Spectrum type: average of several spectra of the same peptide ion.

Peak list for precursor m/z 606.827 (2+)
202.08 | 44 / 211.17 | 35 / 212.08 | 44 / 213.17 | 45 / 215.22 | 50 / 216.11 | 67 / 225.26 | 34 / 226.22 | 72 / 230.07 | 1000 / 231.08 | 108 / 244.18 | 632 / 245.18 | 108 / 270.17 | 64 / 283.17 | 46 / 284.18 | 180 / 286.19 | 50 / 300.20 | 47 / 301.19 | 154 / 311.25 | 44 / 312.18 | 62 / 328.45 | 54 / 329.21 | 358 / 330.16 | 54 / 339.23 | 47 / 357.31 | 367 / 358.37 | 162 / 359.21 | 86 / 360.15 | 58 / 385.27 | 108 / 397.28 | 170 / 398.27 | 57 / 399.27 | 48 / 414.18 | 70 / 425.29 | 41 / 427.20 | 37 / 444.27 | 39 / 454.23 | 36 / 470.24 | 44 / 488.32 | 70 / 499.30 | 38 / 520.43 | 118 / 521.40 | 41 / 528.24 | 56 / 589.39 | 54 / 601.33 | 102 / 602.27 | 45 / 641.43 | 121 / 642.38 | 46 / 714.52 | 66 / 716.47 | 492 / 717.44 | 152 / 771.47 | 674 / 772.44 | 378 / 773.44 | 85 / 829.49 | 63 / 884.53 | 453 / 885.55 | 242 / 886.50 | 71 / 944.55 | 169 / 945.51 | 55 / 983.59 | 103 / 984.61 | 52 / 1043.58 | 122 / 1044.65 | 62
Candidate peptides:
1. NN(+0.98)VIGLLEDPK (0.70)
2. N(+0.98)NVIGLLEDPK (0.30)
From protein: Tryptophan--tRNA ligase (trpS, P00954)
Fragment assignments for the leading candidate:
* 202.08 = a2
* 212.08 = b2-H2O
* 213.17 = b2-NH3
* 226.22 = y2-H2O
* 230.07 = b2
* 244.18 = y2
* 301.19 = a3
* 311.25 = b3-H2O
* 312.18 = b3-NH3
* 329.21 = b3
* 359.21 = y3
* 414.18 = a4
* 425.29 = b4-NH3
* 470.24 = y4-H2O
* 488.32 = y4
* 499.30 = b5
* 601.33 = y5
* 602.27 = y5 isotope
* 714.52 = y6
* 771.47 = y7
* 772.44 = y7 isotope
* 884.53 = y8
* 885.55 = y8 isotope
* 983.59 = y9
* 984.61 = y9 isotope

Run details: The biological material was derived from Escherichia coli. Fragmentation type: HCD. Expect fragment mass errors of up to 0.5 m/z.